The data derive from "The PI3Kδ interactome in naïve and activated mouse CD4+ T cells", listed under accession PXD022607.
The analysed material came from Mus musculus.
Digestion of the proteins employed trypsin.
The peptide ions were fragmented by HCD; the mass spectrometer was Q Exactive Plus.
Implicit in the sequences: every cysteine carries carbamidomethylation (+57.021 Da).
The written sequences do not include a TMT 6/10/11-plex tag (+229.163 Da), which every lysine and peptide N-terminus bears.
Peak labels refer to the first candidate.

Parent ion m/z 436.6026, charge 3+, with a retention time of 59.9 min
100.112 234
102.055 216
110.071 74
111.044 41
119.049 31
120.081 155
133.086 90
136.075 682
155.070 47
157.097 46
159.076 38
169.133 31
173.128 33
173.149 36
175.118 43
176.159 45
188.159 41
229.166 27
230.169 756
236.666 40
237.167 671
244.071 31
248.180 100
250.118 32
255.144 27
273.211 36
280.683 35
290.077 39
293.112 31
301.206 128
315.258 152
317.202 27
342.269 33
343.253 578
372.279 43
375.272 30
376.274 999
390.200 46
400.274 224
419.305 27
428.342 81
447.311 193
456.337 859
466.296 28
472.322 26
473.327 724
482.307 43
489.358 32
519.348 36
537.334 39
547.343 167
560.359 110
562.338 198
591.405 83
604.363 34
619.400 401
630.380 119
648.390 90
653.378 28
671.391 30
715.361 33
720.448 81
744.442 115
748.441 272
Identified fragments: y1 +K (376.274), y2 +P (473.327), y2(2+) (237.167), y3 +S (560.359), y3(2+) (280.683), b1 +L (343.253), b2 +L (456.337), b3 +Y (619.400), b4 +E (748.441), y4-H2O (671.391), a1 (315.258), a2 (428.342), a3 (591.405), a4 (720.448), internal YE (293.112), Imm-E (102.055), Imm-Y (136.075), whole tag (230.169)
Match: LLYESPK [98%]
PTMs: only the fixed ones; Theoretical neutral mass: 1306.7902 Da; Intensity explained: 69%; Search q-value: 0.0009; Source protein: Antigen peptide transporter 1 (Tap1, P21958); Protein's organism: Mus musculus; Observed mass: 1306.786 Da; Order not shown by the fragments: none